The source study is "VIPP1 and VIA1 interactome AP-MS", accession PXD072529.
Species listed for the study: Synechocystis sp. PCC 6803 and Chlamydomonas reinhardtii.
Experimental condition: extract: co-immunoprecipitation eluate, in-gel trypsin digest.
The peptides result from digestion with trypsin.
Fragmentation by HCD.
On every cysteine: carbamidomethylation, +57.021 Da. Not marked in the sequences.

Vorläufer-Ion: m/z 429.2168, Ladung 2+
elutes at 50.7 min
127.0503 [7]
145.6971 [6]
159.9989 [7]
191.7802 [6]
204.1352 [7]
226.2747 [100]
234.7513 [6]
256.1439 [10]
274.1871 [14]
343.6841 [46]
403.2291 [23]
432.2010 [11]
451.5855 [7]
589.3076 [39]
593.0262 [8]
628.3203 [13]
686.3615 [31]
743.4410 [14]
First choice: GNPWEVR
Match confidence: 99%
Lower-ranked matches: none in contention
Precursor error: -0.1 ppm; Matched intensity: 43%; From protein: Alpha-1,4 glucan phosphorylase (PHOA, Q2VA40); Residues: 215-221; Species: Chlamydomonas reinhardtii; Order not fixed by the main ion series: G1-N2, V6-R7
Fragment matches: {"y5 2+": 343.68, "y4": 589.31, "y5": 686.36, "y3": 403.23, "y2": 274.19}